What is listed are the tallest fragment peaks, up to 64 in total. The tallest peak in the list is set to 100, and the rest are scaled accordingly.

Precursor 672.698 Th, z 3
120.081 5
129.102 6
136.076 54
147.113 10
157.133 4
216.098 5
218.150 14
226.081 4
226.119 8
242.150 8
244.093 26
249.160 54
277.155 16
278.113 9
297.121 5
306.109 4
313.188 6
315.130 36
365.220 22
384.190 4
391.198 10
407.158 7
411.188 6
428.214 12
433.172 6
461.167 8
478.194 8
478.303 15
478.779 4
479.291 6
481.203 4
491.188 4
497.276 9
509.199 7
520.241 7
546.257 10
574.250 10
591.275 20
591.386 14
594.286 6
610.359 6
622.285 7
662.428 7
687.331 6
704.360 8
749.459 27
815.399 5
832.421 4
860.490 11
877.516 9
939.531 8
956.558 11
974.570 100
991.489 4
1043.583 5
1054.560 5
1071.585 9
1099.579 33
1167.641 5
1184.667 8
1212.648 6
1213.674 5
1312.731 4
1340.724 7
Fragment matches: [(974.570, "y9"), (249.160, "a2"), (136.076, "immonium Y"), (315.130, "internal NEA"), (749.459, "y7"), (244.093, "internal NE"), (365.220, "y3"), (591.275, "b5"), (277.155, "b2"), (478.303, "y4"), (591.386, "y5"), (218.150, "y2"), (428.214, "internal NEAI"), (956.558, "y9-H2O"), (860.490, "y8-NH3"), (574.250, "b5-NH3"), (147.113, "y1"), (391.198, "b3"), (877.516, "y8"), (497.276, "internal PQSAL"), (1071.585, "y10"), (278.113, "internal YN"), (478.194, "internal YNEA"), (704.360, "b6"), (226.119, "internal PQ"), (242.150, "internal IQ"), (1184.667, "y11"), (407.158, "internal YNE"), (662.428, "y6"), (520.241, "b4"), (610.359, "internal PQSALL"), (687.331, "b6-NH3"), (313.188, "internal AIQ"), (129.102, "y1-H2O"), (1167.641, "y11-NH3"), (815.399, "b7-NH3"), (216.098, "internal QS"), (120.081, "immonium F"), (1054.560, "y10-NH3"), (297.121, "internal NEA-H2O"), (1312.731, "y12"), (226.081, "internal NE-H2O"), (832.421, "b7"), (384.190, "internal PQSA"), (478.779, "y9-H2O++")]
Ranked matches:
* LYNEAIQLN[Ammonia-loss]PQSALLFAK	75%
Neutral mass: 2015.072 Da

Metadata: The study's record names Spodoptera frugiperda and Trichoplusia ni. Conditions of this sample: strain: High Five; material: cells; extract: tryptic peptides, high pH reversed-phase prefractionated; method: MaxQuant Andromeda peak list, HCD FTMS. Cleavage enzyme: trypsin. Fragment peaks have been charge-reduced to 1+ wherever their charge could be determined.